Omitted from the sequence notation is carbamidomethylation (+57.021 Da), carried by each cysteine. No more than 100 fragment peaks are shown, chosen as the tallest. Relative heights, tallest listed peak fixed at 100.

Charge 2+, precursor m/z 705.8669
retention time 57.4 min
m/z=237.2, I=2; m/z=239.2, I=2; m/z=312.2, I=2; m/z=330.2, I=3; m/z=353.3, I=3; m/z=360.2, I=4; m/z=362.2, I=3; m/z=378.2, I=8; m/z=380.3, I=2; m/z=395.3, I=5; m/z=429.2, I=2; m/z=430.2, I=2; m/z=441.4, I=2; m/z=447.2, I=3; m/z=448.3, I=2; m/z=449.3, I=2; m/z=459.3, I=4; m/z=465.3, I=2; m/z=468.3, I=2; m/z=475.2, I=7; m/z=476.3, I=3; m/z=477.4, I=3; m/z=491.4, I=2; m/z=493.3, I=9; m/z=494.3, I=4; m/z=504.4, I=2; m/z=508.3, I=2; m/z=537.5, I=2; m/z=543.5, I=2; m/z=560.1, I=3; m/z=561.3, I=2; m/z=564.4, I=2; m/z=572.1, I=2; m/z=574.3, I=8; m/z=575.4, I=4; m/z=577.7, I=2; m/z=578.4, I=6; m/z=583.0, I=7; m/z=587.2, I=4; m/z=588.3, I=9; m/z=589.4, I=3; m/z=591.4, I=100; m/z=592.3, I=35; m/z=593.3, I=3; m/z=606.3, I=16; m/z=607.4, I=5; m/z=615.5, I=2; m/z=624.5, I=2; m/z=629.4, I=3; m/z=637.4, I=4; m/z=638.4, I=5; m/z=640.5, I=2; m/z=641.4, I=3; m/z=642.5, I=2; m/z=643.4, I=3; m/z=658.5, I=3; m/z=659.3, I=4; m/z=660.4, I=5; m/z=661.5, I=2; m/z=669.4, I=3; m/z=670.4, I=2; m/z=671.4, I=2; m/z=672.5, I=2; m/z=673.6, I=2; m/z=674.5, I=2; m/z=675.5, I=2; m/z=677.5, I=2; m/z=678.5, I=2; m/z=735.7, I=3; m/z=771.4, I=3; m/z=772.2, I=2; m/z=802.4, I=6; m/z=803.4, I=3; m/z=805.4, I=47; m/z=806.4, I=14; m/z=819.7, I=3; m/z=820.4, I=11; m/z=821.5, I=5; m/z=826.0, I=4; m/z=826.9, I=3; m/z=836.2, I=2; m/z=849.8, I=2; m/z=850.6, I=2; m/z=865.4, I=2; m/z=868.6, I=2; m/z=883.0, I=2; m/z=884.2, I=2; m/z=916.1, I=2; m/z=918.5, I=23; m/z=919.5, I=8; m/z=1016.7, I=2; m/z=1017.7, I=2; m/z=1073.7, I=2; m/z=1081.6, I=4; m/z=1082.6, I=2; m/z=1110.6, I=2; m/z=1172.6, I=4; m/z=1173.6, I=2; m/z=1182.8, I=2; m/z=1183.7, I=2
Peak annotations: y2 +GY (239.2) | y3 +R (395.3) | y4 +V (494.3) | y5 +P (591.4) | y7 +VD (805.4) | y8 +L (918.5) | y9 +Y (1081.6) | b3 +LDT (330.2) | b4 +Y (493.3) | b5 +L (606.3) | b7 +VD (820.4) | b9 +PV (1016.7) | b10 +R (1172.6) | y3-NH3 (378.2) | y4-NH3 (477.4) | y5-NH3 (574.3) | b3-H2O (312.2) | b4-H2O (475.2) | b5-H2O (588.3) | b7-H2O (802.4) | a4 (465.3) | a5 (578.4) | y5 13C (592.3) | b5 13C (607.4) | b7-H2O 13C (803.4) | y7 13C (806.4) | b7 13C (821.5) | y8 13C (919.5) | y9 13C (1082.6) | b10 13C (1173.6)
Candidate: LDTYLVDPVRGY
Match probability: 0.99
Theoretical neutral mass: 1409.7191 Da
Intensity explained: 67%
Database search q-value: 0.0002
Order not fixed by the main ion series: L1-T3, V6-D7, G11-Y12

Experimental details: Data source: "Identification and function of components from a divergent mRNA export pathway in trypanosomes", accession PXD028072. The biological source of the sample is Trypanosoma cruzi Dm28c. The sample: strain: Dm28c; genotype: wild type. The peptides result from digestion with trypsin. Tandem mass spectra were obtained on LTQ Orbitrap XL ETD. Fragment tolerance: 0.5 m/z.